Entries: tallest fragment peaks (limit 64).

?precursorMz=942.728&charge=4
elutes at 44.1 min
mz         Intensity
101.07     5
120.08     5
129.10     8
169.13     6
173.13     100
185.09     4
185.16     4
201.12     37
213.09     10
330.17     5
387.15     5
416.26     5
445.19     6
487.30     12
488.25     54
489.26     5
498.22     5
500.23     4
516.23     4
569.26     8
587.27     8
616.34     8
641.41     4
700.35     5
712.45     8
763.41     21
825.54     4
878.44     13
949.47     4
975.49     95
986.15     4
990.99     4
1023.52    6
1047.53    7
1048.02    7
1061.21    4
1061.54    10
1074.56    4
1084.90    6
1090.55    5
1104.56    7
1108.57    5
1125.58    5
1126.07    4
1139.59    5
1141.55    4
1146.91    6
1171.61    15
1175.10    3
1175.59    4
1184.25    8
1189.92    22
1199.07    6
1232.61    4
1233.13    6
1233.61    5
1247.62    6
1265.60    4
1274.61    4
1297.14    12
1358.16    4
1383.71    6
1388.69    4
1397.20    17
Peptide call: TVEDAAILLQAISGHDRKDSTSANCPVPDFEAALGR [90%]
PTMs: none | Monoisotopic mass: 3766.8585 Da | Bond coverage: 16 of 35 | Protein match: Glutamyl-tRNA(Gln) amidotransferase subunit A (gatA, B2UMP4) | Neutral mass: 3766.883 Da | Stretches of unproven order: T1-V2, L8-I12, S13-N24, A33-R36
Ions assigned: 416.26 -> y4; 487.30 -> y5; 616.34 -> y6; 763.41 -> y7; 878.44 -> y8; 975.49 -> y9; 488.25 -> y9 2+; 1074.56 -> y10; 1171.61 -> y11; 1274.61 -> y12; 1265.60 -> y24 2+; 1023.52 -> y29 3+; 1061.21 -> y30 3+; 1084.90 -> y31 3+; 1108.57 -> y32 3+; 1146.91 -> y33 3+; 1189.92 -> y34 3+; 201.12 -> b2; 330.17 -> b3; 445.19 -> b4; 516.23 -> b5; 587.27 -> b6; 700.35 -> b7; 1397.20 -> b27 2+; 498.22 -> b5-H2O; 569.26 -> b6-H2O; 1388.69 -> b27-NH3 2+; 173.13 -> a2; 185.09 -> internal PD-CO; 213.09 -> internal PD; 101.07 -> imm Q; 120.08 -> imm F; 1061.54 -> y30 3+ isotope

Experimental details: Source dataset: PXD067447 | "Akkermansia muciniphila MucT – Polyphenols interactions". Sample: Akkermansia muciniphila ATCC BAA-835. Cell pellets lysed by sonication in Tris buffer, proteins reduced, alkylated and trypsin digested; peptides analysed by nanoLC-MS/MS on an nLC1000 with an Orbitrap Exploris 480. Proteolytic enzyme: trypsin. MS/MS on Orbitrap Exploris 480, fragmentation by HCD.